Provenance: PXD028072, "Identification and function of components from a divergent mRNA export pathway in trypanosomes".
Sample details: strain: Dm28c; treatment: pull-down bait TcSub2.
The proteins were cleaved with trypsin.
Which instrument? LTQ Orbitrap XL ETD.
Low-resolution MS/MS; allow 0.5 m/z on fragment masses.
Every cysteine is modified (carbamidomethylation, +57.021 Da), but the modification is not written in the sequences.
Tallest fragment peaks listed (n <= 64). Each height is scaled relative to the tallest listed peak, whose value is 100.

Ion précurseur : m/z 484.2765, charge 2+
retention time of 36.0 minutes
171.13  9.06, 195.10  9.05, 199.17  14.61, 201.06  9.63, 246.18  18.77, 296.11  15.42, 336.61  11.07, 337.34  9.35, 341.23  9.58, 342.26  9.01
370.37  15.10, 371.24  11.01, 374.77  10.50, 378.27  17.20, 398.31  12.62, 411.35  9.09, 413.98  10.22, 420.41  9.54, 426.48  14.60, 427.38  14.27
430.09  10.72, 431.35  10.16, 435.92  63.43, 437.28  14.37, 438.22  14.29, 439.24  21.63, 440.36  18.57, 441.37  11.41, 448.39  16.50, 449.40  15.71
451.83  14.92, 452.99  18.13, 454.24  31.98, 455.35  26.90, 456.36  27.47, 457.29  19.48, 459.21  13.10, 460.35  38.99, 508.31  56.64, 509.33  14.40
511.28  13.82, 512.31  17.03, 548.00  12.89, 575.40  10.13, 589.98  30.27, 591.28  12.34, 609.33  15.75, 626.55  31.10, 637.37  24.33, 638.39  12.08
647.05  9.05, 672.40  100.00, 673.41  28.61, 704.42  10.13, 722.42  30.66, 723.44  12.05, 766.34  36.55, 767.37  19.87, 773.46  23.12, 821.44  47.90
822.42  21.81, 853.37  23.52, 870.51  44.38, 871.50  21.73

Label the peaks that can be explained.
y2	246.18
y4	460.35
y5	575.40
y6	672.40
y7	773.46
y8	870.51
y8++	435.92
b2	195.10
b3	296.11
b5	508.31
b6	609.33
b7	722.42
b8	821.44
y3-H2O	341.23
b6-H2O	591.28
b7-H2O	704.42
b5 iso1	509.33
y6 iso1	673.41
b7 iso1	723.44
b8 iso1	822.42
y8 iso1	871.50

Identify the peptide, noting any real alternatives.
PPTPDTIVK
How sure: very strong, 99%

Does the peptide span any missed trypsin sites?
None present.

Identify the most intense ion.
m/z 672.40: y6, the last 6 residues (PDTIVK), charge 1+.